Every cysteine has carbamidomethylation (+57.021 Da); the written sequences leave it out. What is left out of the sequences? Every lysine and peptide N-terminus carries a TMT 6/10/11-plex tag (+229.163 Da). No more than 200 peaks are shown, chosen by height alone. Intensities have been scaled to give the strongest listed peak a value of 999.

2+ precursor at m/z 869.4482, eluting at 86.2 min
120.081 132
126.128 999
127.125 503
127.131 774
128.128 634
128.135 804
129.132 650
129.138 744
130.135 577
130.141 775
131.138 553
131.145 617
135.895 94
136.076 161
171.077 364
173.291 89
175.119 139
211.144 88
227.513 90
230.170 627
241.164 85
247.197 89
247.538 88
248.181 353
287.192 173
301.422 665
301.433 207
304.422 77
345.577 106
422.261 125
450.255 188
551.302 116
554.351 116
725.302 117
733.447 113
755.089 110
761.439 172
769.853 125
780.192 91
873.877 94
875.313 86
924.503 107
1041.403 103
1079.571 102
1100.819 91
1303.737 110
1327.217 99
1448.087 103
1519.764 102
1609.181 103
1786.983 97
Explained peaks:
175.119,y1 +R
287.192,b1 +G
450.255,b2 +Y
551.302,b3 +T
761.439,b5 +PI
924.503,b6 +Y
422.261,a2
733.447,a5
120.081,immonium F
136.076,immonium Y
230.170,cleaved tag
126.128,tag reporter
127.125,tag reporter
127.131,tag reporter
128.128,tag reporter
128.135,tag reporter
129.132,tag reporter
129.138,tag reporter
130.135,tag reporter
130.141,tag reporter
131.138,tag reporter
131.145,tag reporter
Best match: GYTPIYTPFFM(+15.99)R, high
Molecular formula: C81[13C]4H121N16[15N]O20S; Precursor mass error: +1.1 ppm; Explained intensity: 71%; Backbone bonds with an ion: 6 of 11; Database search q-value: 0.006; From protein: Serine--tRNA ligase, cytoplasmic (Sars1, P26638); Organism: Mus musculus; Measured neutral mass: 1736.882 Da; Order not shown by the fragments: P4-I5, T7-M11

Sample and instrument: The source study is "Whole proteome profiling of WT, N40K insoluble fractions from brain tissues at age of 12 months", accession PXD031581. The sample comes from Mus musculus. The proteins were cleaved with trypsin. Run on Q Exactive HF, fragmented with HCD.